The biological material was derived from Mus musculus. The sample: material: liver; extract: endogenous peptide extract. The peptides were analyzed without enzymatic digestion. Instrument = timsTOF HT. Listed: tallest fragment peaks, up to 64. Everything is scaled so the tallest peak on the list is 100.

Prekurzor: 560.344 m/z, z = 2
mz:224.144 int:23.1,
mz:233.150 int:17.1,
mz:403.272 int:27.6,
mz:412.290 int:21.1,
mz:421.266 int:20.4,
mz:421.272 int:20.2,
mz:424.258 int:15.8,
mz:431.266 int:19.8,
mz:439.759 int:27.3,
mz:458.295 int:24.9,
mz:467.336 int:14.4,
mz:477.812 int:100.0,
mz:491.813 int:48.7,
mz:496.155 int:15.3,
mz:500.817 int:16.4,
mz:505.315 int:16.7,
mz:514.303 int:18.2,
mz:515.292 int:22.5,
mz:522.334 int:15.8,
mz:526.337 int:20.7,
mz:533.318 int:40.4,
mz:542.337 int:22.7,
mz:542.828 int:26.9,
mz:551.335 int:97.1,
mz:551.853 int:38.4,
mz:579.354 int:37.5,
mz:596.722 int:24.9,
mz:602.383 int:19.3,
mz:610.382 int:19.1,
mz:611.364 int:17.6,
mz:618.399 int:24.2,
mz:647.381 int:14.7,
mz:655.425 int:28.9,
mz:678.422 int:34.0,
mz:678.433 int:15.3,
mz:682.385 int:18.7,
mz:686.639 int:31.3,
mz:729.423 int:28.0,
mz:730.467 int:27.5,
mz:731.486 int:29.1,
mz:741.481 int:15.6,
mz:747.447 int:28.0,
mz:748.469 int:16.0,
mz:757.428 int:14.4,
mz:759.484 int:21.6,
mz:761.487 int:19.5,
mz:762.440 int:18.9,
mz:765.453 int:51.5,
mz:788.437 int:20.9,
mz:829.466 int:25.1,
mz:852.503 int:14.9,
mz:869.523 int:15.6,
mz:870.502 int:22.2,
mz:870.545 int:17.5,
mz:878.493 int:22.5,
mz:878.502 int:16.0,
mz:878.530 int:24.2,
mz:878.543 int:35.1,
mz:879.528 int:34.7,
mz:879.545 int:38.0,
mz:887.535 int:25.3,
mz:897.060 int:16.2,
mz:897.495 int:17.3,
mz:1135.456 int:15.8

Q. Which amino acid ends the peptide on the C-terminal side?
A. Threonine [T].

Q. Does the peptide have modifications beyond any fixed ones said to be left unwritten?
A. No modifications to list.

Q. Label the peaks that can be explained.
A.
233.150 y2+
678.422 y6+
765.453 y7+
878.530 y8+
887.535 b8+
500.817 b9++
747.447 y7-H2O+
431.266 y8-NH3++
224.144 b2-H2O+
424.258 b4-H2O+
757.428 b7-NH3+
869.523 b8-H2O+
870.502 b8-NH3+
491.813 b9-H2O++
551.335 precursor-H2O++

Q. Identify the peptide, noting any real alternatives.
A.
#1 QLLSKFGLLT, firm, 99%

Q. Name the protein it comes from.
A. All-trans-retinol 13,14-reductase (Retsat, Q64FW2), residues 219 to 228.

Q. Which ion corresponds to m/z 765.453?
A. m/z 765.453 represents y7+, namely the last 7 residues (SKFGLLT), charge 1+.

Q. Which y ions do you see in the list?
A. y2, y6, y7 and y8.